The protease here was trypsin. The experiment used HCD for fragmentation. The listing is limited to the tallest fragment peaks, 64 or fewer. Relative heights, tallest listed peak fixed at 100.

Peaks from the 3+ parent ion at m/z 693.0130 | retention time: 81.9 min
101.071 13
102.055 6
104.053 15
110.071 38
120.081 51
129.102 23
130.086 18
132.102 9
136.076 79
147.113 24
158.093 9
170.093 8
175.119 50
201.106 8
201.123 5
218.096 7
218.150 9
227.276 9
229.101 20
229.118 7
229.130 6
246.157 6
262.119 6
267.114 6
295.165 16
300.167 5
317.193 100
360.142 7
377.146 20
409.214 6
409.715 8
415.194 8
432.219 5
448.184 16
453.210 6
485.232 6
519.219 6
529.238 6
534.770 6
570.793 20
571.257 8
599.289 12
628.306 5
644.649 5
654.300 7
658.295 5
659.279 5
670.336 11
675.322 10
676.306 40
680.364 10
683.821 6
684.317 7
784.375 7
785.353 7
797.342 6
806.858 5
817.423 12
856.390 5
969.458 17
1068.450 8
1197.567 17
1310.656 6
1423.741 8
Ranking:
1) DRPMAVNGQVEILPMMYL 99%
Error: -1.7 ppm
Matched intensity: 29%
Cleavages seen: 10 of 17
Precursor neutral mass: 2076.017 Da
Residues the ladder does not order: D1-A5, G8-Q9, P14-M16
Fragment ions: [(101.07, "Q immonium"), (102.06, "E immonium"), (104.05, "M immonium"), (132.10, "y1"), (136.08, "Y immonium"), (295.17, "y2"), (360.14, "internal PMM"), (485.23, "b9^2"), (534.77, "b10^2"), (571.26, "b5"), (599.29, "b11^2"), (654.30, "y5"), (670.34, "b6"), (784.38, "b7"), (817.42, "b15-H2O^2"), (969.46, "b9"), (1197.57, "b11"), (1310.66, "b12"), (1423.74, "b13")]